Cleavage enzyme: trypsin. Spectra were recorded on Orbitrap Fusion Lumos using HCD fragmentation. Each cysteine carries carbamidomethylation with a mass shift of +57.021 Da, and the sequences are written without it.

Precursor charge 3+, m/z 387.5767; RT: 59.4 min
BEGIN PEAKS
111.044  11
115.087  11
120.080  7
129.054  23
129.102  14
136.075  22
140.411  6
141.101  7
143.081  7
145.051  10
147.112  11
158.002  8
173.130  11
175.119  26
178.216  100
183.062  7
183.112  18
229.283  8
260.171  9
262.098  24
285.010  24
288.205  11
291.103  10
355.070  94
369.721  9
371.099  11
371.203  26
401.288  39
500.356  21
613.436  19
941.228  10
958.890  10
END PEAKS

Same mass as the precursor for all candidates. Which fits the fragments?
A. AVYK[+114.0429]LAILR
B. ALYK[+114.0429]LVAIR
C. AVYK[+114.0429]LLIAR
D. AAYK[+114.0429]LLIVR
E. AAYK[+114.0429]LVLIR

Result: E, AAYK[+114.0429]LVLIR. The b and y ion matches total 3 for A, 2 for B, 1 for C, 4 for D and 6 for E.

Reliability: almost certain
Peak labels:
401.29,y3
175.12,y1
136.08,imm. Y
500.36,y4
613.44,y5
115.09,a2
288.21,y2
143.08,b2